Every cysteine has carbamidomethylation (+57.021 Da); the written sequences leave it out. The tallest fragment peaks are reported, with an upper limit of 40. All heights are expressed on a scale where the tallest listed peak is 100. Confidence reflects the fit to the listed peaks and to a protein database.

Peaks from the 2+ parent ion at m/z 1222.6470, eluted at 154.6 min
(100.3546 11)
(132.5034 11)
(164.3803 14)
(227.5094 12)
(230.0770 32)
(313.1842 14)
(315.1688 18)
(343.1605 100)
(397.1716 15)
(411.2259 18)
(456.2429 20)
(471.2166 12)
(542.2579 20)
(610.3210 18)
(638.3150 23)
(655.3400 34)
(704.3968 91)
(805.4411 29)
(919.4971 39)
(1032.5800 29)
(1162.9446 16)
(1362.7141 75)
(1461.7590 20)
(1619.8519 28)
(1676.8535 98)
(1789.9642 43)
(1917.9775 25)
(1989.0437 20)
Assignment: NDLIAGAIGGTVGCLLNTPFDVVK, 99%
PTMs: only the fixed ones
Mass error: +0.6 ppm
Protein: Mitochondrial 2-oxodicarboxylate carrier 1 (ODC1, Q03028)
Location: 217-240
Neutral mass: 2443.279 Da
Peak annotations: 230.08 [b2], 313.18 [int IAGA], 315.17 [a3], 343.16 [b3], 456.24 [b4], 638.32 [b7-NH3], 655.34 [b7], 704.40 [y6], 805.44 [y7], 919.50 [y8], 1032.58 [y9], 1362.71 [y12], 1461.76 [y13], 1619.85 [y15], 1676.85 [y16], 1789.96 [y17], 1917.98 [y19], 1989.04 [y20]

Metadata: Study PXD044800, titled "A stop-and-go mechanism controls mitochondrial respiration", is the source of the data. Species sampled: Saccharomyces cerevisiae. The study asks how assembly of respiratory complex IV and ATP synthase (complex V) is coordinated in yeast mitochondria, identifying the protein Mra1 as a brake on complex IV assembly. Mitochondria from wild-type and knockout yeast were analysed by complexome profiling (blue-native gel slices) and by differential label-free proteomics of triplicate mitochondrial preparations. Sample details: material: mitochondria. Peptides were generated by digestion with trypsin. Mass spectrometer used: Orbitrap Exploris 480.